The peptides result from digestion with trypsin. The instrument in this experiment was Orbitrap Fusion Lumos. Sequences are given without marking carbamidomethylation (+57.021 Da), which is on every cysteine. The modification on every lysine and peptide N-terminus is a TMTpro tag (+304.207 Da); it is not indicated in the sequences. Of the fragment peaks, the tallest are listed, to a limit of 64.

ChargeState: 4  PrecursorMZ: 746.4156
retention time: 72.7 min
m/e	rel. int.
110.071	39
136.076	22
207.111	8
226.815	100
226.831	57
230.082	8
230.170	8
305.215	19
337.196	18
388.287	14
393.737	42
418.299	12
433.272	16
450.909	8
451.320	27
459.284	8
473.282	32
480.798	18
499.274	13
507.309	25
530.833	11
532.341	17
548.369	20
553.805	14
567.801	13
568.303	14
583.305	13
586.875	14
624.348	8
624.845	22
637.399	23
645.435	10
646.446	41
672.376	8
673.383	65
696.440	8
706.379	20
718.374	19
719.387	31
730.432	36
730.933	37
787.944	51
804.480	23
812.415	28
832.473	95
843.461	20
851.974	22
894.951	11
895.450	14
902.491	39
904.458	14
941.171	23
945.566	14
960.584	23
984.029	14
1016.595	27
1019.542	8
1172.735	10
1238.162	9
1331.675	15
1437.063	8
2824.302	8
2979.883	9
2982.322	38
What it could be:
- TTPS(fo)IIAYTQDGETLVGQPAKR (0.85)
- anything else (0.15)
Cleavages seen: 12 of 21 | Measured neutral mass: 2981.633 Da | Order taken from the database: T1-T2, P3-S4, G12-E13, L15-V16, G17-R22
Assignments: 136.076: Y immonium | 305.215: cleaved tag | 480.798: y6^2 | 507.309: b2 | 586.875: y8^2 | 637.399: y9^2 | 719.387: b4 | 730.432: y11^2 | 730.933: y11^2 iso1 | 787.944: y12^2 | 804.480: a5 | 832.473: b5 | 843.461: y13-NH3^2 | 851.974: y13^2 | 902.491: y14^2 | 960.584: y6 | 984.029: y15^2 | 1016.595: b7 | 1019.542: y16^2 | 1172.735: y8